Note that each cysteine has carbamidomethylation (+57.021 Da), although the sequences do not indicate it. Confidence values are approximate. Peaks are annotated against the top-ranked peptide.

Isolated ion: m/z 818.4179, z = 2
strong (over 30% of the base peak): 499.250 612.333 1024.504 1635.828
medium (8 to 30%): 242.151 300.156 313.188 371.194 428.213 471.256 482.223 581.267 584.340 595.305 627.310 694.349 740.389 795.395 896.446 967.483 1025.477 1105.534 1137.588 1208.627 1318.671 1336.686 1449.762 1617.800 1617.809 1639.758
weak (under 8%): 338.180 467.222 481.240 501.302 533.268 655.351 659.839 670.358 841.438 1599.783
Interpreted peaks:
mz,ion
242.151,int LQ
300.156,b3
313.188,int LQA
338.180,y2
371.194,int ELQ
428.213,b4
467.222,y3
471.256,a5
481.240,b5-H2O
482.223,b5-NH3
499.250,b5
581.267,y4
584.340,a6
595.305,b6-NH3
612.333,b6
659.839,y12-H2O²⁺
694.349,y5
740.389,b8
795.395,y6
841.438,b9
896.446,y7
967.483,y8
1024.504,y9
1137.588,y10
1208.627,y11
1318.671,y12-H2O
1336.686,y12
1449.762,y13
1635.828,parent
Best candidate: GELQAIGATTLNEYR
Confidence in the match: 0.99
Mass error: -3.1 ppm; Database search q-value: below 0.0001; Source protein: ATPase AAA-2 domain protein (Amuc_0059, B2ULB6); Species: Akkermansia muciniphila; Neutral mass: 1634.821 Da

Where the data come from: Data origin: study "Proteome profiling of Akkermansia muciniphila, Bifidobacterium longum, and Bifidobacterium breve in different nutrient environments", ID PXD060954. Sample: Akkermansia muciniphila ATCC BAA-835. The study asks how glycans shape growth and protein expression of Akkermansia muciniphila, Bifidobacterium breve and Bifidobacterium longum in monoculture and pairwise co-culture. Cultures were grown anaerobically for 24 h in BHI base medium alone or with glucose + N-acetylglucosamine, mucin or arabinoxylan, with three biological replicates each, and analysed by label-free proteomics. The sample: strain: ATCC BAA-835; treatment: monoculture; medium: BHI base medium; material: cell pellet; time: 24 h. Protease for the digest: trypsin. Run on timsTOF Pro.